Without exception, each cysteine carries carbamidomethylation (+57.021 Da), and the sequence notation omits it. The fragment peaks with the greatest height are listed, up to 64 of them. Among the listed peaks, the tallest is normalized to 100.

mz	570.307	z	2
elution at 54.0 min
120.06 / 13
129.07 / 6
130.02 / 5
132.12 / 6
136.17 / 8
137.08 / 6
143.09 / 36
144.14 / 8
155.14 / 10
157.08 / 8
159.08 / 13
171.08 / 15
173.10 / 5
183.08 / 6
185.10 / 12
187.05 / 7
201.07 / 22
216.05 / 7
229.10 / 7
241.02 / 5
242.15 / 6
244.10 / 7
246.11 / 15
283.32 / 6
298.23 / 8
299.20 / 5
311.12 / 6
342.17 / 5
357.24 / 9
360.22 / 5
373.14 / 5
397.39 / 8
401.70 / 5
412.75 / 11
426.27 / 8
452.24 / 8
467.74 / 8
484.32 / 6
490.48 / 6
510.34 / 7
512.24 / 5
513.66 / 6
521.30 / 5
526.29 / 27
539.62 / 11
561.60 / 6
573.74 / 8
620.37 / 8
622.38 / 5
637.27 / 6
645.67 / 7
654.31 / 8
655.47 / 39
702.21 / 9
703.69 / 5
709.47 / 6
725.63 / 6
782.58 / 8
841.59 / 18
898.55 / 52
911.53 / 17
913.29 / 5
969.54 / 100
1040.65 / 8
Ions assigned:
m/z 185.10: y(1) +R(+10.01)
m/z 298.23: y(2) +L
m/z 397.39: y(3) +V
m/z 526.29: y(4) +E
m/z 655.47: y(5) +E
m/z 841.59: y(6) +W
m/z 898.55: y(7) +G
m/z 969.54: y(8) +A
m/z 171.08: b(2) +AV
m/z 242.15: b(3) +A
m/z 637.27: y(5)-H2O
m/z 143.09: a(2)
m/z 159.08: Imm-W
Rank 1: AVAGWEEVLR(+10.01) [0.99]
PTMs: a heavy SILAC label on R10; Chemical formula: C45[13C]6H80N10[15N]4O15; Theoretical neutral mass: 1138.6010 Da; Cleavages seen: 8 of 9; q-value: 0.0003; Protein match: ATP-dependent RNA helicase DHX30 (DHX30, Q7L2E3); Position in protein: 942-951; Species: Homo sapiens; Measured neutral mass: 1138.599 Da; Order taken from the database: A1-V2

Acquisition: Source species: Homo sapiens. SILAC-labelled HEK293 Flp-In T-REx cells, siRNA knockdown for 72 h, equal lysate amounts mixed, urea lysis, reduction/alkylation, tryptic in-solution digestion; Vanquish Neo UHPLC coupled to Orbitrap Ascend Tribrid. Conditions of this sample: strain: HEK293 Flp-In T-REx; material: whole cell lysate; medium: SILAC DMEM high glucose with 10% dialyzed FBS; time: 72 h after siRNA transfection; silac mix: TRABD siRNA versus non-targeting siRNA. The sample was digested using trypsin. Instrument = Orbitrap Ascend; fragmentation = HCD. Fragments were measured at unit resolution, so match them within 0.5 m/z.